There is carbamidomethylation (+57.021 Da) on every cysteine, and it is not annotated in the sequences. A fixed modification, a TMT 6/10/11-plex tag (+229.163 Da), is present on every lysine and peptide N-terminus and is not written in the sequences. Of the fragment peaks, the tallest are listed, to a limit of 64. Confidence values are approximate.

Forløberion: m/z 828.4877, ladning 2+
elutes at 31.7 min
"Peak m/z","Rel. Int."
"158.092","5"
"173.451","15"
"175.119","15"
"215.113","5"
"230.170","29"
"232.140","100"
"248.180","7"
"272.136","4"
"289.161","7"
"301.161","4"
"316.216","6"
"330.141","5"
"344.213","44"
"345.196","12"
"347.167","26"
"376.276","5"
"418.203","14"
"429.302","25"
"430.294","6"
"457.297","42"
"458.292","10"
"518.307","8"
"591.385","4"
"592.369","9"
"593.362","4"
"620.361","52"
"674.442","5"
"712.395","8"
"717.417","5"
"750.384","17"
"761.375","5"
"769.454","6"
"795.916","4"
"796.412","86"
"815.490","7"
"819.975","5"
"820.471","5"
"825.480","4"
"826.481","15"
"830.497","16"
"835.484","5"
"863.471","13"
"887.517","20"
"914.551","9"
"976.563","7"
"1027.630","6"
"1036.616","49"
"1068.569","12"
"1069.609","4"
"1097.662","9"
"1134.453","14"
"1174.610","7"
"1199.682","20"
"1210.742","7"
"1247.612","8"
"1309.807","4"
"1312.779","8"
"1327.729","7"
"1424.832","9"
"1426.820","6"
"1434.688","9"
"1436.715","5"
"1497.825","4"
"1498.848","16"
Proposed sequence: NIYPIGPLIVN(deam)GR
How sure: almost certain
Modifications: deamidation on N11
Theoretical neutral mass: 1654.9609 Da
Precursor error: -0.1 ppm
Explained intensity: 59%
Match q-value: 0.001
Observed mass: 1654.961 Da
Identified fragments: 158.092 -> y1-NH3 | 175.119 -> y1 | 215.113 -> y2-NH3 | 230.170 -> whole tag | 232.140 -> y2 | 316.216 -> a1 | 330.141 -> y3-NH3 | 344.213 -> b1 | 347.167 -> y3 | 429.302 -> a2 | 457.297 -> b2 | 591.385 -> int(PIGPLI) | 592.369 -> a3 | 620.361 -> b3 | 717.417 -> b4 | 769.454 -> y7 | 819.975 -> parent-NH3^2+ | 820.471 -> parent-NH3^2+ M+1 | 826.481 -> y8 | 830.497 -> b5 | 887.517 -> b6 | 1036.616 -> y10 | 1097.662 -> b8 | 1199.682 -> y11 | 1210.742 -> b9 | 1309.807 -> b10 | 1424.832 -> b11

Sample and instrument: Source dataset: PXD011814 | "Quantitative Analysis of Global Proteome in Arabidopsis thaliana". Origin (species): Arabidopsis thaliana. Sample conditions: material: seedling. Proteins were cut into peptides with trypsin. The instrument in this experiment was Q Exactive; ions were fragmented by HCD.